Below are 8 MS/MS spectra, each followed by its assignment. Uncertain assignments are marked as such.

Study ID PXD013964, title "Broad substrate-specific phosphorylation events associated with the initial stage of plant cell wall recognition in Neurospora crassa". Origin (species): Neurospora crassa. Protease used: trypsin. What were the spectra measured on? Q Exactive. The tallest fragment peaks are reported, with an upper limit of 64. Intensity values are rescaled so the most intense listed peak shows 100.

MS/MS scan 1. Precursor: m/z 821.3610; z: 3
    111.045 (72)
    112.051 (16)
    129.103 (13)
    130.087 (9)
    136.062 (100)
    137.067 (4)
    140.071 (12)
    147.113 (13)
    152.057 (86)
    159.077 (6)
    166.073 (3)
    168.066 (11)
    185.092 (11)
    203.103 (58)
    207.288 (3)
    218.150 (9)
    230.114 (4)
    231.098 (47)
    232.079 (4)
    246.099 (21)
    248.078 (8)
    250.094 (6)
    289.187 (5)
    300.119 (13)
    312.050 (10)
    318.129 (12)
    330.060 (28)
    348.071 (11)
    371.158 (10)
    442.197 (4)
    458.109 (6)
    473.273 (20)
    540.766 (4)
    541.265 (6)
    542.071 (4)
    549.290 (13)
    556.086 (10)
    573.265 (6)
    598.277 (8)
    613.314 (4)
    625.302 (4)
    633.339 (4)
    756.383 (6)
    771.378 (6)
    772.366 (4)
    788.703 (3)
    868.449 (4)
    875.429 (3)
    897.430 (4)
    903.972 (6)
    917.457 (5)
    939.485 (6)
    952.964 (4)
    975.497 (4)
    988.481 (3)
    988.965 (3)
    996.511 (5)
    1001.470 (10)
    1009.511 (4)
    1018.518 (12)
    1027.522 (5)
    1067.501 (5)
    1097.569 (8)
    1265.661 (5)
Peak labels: 147.113 = y1+ +K, 218.150 = y2+ +A, 289.187 = y3+ +A, 473.273 = y5+ +PS, 598.277 = y12++, 231.098 = b2+ +TE, 318.129 = b3+ +S, 129.103 = y1-H2O+, 130.087 = y1-NH3+, 1097.569 = y12-H3PO4+, 549.290 = y12-H3PO4++, 1265.661 = y14-H3PO4+, 633.339 = y14-H3PO4++, 1067.501 = y23-H3PO4++, 300.119 = b3-H2O+, 371.158 = b4-H2O+, 442.197 = b5-H2O+, 1001.470 = b11-H3PO4+, 203.103 = a2+, 788.703 = precursor-H3PO4+++, 230.114 = SAA internal
Putative peptide: TESAAASGRTS[+79.9663]PAPSSGRAS[+79.9663]PSAAK, 0.45; or TESAAAS[+79.9663]GRTSPAPSSGRAS[+79.9663]PSAAK, 0.15; or TESAAASGRTS[+79.9663]PAPS[+79.9663]SGRASPSAAK, 0.10; or TESAAASGRTS[+79.9663]PAPSS[+79.9663]GRASPSAAK, 0.05; or something unlisted, 0.25
Positional isomers that this scan does not fully resolve.
Observed mass: 2461.061 Da

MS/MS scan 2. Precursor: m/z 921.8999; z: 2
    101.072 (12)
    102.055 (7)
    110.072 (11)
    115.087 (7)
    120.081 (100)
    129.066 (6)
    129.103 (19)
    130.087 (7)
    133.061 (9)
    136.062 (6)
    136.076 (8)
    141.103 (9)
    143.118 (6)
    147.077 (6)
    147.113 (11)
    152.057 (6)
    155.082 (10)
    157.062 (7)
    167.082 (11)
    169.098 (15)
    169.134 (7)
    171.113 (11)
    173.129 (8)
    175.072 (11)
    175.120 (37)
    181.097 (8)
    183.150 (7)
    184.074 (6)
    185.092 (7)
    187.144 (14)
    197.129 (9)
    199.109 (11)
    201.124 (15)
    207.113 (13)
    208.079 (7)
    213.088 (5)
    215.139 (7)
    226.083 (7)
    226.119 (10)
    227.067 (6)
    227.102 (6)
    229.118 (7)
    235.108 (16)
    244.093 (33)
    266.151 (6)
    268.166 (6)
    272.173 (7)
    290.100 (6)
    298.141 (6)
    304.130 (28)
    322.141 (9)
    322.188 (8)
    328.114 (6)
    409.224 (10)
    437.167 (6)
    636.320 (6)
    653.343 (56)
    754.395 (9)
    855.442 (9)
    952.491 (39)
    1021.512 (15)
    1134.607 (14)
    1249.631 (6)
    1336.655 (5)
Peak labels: 175.120 = y1+ +R, 322.188 = y2+ +F, 409.224 = y3+ +S, 653.343 = y5+ +PF, 754.395 = y6+ +T, 855.442 = y7+ +T, 952.491 = y8+ +P, 175.072 = b2+ +SS, 322.141 = b3+ +F, 636.320 = y5-NH3+, 1021.512 = y9-H3PO4+, 1134.607 = y10-H3PO4+, 1249.631 = y11-H3PO4+, 1336.655 = y12-H3PO4+, 157.062 = b2-H2O+, 304.130 = b3-H2O+, 147.077 = a2+, 171.113 = PT-CO internal, 181.097 = PT-H2O internal, 199.109 = PT internal, 201.124 = DL-CO internal, 207.113 = SF-CO internal, 229.118 = DL internal, 235.108 = SF internal, 290.100 = SSD internal, 437.167 = FSSD internal, 120.081 = imm(F)
Putative peptide: SSFSSDLS[+79.9663]PTTPFSFR, 0.99
Chemical formula: C79H116N19O30P; Mass error: -1.1 ppm; Backbone bonds with an ion: 9 of 15; Observed mass: 1841.785 Da; Order taken from the database: S4-S8, P12-F13

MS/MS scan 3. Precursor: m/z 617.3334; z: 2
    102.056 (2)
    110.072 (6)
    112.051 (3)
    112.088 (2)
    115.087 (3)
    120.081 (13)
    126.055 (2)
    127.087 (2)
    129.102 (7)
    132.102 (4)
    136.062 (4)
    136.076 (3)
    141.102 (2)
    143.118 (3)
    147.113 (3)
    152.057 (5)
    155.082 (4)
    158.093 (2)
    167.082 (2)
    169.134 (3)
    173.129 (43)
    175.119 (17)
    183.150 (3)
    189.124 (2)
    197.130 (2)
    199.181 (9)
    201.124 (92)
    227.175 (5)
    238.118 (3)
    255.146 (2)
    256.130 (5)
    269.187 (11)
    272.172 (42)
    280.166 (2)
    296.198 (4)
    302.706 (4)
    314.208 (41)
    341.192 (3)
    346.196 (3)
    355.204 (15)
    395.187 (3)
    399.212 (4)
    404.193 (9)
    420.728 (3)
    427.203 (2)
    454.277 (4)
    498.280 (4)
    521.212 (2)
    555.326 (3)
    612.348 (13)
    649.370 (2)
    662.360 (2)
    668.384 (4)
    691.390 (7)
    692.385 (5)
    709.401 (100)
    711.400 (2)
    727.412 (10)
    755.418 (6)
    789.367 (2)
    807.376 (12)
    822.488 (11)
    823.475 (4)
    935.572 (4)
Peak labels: 175.119 = y1+ +R, 272.172 = y2+ +P, 807.376 = y7+, 404.193 = y7++, 201.124 = b2+ +SL, 314.208 = b3+ +I, 158.093 = y1-NH3+, 255.146 = y2-NH3+, 341.192 = y3-H3PO4+, 454.277 = y4-H3PO4+, 555.326 = y5-H3PO4+, 612.348 = y6-H3PO4+, 709.401 = y7-H3PO4+, 789.367 = y7-H2O+, 355.204 = y7-H3PO4++, 395.187 = y7-H2O++, 822.488 = y8-H3PO4+, 935.572 = y9-H3PO4+, 296.198 = b3-H2O+, 173.129 = a2+, 127.087 = PG-CO internal, 155.082 = PG internal, 199.181 = LI-CO internal, 227.175 = LI internal, 238.118 = PGT-H2O internal, 256.130 = PGT internal, 112.088 = imm(R-NH3)
Putative peptide: SLILPGTIS[+79.9663]PR, 0.98
Chemical formula: C52H93N14O18P; Mass error: -0.6 ppm; Backbone bonds with an ion: 5 of 10; Observed mass: 1232.652 Da; Order taken from the database: S1-L2, P5-S9

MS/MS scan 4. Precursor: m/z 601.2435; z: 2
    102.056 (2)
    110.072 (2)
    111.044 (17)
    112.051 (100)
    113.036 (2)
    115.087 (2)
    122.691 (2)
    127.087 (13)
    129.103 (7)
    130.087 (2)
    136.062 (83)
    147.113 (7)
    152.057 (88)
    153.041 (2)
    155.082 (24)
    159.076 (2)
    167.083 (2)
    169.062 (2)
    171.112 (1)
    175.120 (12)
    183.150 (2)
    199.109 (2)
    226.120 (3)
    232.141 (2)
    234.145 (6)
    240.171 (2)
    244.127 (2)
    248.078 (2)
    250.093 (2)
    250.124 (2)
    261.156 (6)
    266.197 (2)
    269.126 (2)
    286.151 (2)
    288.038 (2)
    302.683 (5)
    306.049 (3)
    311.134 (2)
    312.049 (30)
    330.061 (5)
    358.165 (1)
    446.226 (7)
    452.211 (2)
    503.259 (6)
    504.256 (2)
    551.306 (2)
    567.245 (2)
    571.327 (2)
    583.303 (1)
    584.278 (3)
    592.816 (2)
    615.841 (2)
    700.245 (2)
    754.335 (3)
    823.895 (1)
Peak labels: 147.113 = y1+ +K, 234.145 = y2+ +S, 446.226 = y4+ +PD, 155.082 = b2+ +GP, 129.103 = y1-H2O+, 130.087 = y1-NH3+, 127.087 = a2+, 240.171 = a3+
Putative peptide: GPISM[+15.9949]SS[+79.9663]PDSK, 0.55; or GPISM[+15.9949]S[+79.9663]SPDSK, 0.25; or GPIS[+79.9663]M[+15.9949]SSPDSK, 0.05
Positional isomers that this scan does not fully resolve.
Observed mass: 1200.472 Da

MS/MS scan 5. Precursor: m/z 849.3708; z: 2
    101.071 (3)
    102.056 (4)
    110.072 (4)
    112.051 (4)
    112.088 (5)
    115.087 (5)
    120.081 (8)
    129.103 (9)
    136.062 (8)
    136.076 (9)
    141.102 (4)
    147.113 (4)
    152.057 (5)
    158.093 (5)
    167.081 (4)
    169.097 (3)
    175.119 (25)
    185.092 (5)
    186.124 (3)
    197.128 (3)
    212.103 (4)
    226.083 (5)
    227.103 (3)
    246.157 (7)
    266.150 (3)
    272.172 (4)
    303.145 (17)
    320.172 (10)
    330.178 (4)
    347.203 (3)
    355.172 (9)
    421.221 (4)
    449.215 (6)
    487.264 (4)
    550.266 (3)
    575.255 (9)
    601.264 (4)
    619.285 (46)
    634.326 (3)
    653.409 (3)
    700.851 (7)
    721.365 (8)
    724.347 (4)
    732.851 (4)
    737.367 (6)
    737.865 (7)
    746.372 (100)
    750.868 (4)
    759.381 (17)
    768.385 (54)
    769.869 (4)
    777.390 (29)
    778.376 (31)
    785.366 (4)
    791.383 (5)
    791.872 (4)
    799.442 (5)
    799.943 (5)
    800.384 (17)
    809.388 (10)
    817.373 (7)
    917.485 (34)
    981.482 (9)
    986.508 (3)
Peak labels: 175.119 = y1+ +R, 246.157 = y2+ +A, 347.203 = y3+ +T, 785.366 = y7+, 981.482 = y9+ +PV, 320.172 = b2+ +YR, 449.215 = b3+ +E, 550.266 = b4+ +T, 158.093 = y1-NH3+, 330.178 = y3-NH3+, 487.264 = y5-CH4SO+, 721.365 = y7-CH4SO+, 917.485 = y9-CH4SO+, 303.145 = b2-NH3+, 619.285 = b5-H3PO4+, 421.221 = a3+, 800.384 = precursor-H3PO4++, 817.373 = precursor-CH4SO++, 102.056 = imm(E), 112.088 = imm(R-NH3), 120.081 = imm(F), 136.076 = imm(Y)
Putative peptide: YRETS[+79.9663]PVSFGM[+15.9949]TAR, 0.98
Chemical formula: C69H109N20O26PS; Mass error: -0.6 ppm; Backbone bonds with an ion: 8 of 13; Observed mass: 1696.727 Da; Order taken from the database: Y1-R2, P6-V7, S8-M11

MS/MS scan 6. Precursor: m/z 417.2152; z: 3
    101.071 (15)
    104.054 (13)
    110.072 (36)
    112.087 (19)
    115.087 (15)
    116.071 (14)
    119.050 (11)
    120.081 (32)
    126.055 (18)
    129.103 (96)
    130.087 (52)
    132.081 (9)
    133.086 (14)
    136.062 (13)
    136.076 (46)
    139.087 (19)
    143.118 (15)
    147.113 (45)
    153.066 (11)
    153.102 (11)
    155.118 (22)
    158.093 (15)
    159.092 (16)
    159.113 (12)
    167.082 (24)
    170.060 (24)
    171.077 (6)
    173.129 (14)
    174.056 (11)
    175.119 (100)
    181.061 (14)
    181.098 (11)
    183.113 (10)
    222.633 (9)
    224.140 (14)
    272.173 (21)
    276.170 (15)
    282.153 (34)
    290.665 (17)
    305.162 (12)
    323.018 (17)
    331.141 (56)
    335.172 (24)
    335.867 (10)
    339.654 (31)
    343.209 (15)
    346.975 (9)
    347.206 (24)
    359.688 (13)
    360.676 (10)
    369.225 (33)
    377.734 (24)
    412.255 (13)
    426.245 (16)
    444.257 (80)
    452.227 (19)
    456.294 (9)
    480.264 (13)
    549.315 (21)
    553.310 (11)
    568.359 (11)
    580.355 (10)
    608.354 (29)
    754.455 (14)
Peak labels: 147.113 = y1+ +K, 412.255 = y4+ +PPA, 568.359 = y5+ +R, 754.455 = y7+ +SV, 377.734 = y7++, 129.103 = y1-H2O+, 130.087 = y1-NH3+, 276.170 = y5-NH3++, 369.225 = y7-NH3++, 101.071 = a1+, 112.087 = imm(R-NH3)
Putative peptide: QS[+79.9663]SLSVRPPAK, 0.55; or QSS[+79.9663]LSVRPPAK, 0.35
Positional isomers that this scan does not fully resolve.
Observed mass: 1248.624 Da

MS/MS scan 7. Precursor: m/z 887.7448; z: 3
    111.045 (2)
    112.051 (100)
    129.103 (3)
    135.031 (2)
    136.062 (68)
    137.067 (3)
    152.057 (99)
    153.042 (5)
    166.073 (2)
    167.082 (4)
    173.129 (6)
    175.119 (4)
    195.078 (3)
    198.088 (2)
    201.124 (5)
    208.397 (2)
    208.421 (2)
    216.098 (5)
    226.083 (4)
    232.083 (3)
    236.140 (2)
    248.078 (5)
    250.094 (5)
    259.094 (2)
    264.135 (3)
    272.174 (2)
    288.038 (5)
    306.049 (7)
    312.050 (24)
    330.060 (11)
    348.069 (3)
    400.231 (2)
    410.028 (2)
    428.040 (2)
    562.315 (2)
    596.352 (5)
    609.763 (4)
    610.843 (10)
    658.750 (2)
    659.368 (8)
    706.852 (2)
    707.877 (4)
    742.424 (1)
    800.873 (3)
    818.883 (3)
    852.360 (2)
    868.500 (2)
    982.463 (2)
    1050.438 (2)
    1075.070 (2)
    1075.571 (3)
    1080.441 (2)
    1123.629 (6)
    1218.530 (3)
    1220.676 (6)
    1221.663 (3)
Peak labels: 175.119 = y1+ +R, 400.231 = y3+ +PQ, 596.352 = y5+ +PV, 868.500 = y8+ +GSK, 1123.629 = y11+ +PSA, 562.315 = y11++, 1220.676 = y12+ +P, 610.843 = y12++, 659.368 = y13++ +P, 216.098 = b2+ +NT, 1080.441 = b10+, 198.088 = b2-H2O+, 982.463 = b10-H3PO4+
Putative peptide: NTT[+79.9663]PGNRSTAPS[+79.9663]PPPSAGSKPVPQR, 0.80; or something unlisted, 0.20
Observed mass: 2660.213 Da

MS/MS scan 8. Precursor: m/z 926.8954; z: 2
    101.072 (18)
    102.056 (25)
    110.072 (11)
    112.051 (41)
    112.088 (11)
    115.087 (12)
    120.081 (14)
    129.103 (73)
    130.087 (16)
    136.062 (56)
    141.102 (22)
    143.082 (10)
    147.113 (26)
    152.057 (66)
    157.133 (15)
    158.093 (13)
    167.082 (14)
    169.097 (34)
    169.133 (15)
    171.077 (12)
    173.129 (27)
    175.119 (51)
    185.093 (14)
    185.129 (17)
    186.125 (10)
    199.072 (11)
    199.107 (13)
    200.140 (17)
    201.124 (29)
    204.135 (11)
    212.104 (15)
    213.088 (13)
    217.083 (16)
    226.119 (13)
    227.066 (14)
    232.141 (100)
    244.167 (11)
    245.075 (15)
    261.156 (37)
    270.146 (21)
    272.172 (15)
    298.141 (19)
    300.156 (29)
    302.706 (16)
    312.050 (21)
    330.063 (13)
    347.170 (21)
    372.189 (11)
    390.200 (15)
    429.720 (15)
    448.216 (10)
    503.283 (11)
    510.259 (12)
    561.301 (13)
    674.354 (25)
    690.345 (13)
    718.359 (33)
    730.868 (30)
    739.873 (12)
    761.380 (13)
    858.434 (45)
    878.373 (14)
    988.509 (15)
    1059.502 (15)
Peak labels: 147.113 = y1+ +K, 204.135 = y2+ +G, 261.156 = y3+ +G, 390.200 = y4+ +E, 503.283 = y5+ +L, 674.354 = y7+ +GN, 988.509 = y10+ +SNL, 201.124 = b2+ +SL, 129.103 = y1-H2O+, 130.087 = y1-NH3+, 186.125 = y2-H2O+, 372.189 = y4-H2O+, 270.146 = b3-H3PO4+, 173.129 = a2+, 102.056 = imm(E)
Putative peptide: SLS[+79.9663]TSAS[+79.9663]ASNLGNLEGGK, 0.30; or SLSTS[+79.9663]AS[+79.9663]ASNLGNLEGGK, 0.25; or SLST[+79.9663]SAS[+79.9663]ASNLGNLEGGK, 0.15; or SLS[+79.9663]TS[+79.9663]ASASNLGNLEGGK, 0.10; or something unlisted, 0.20
Positional isomers that this scan does not fully resolve.
Observed mass: 1851.776 Da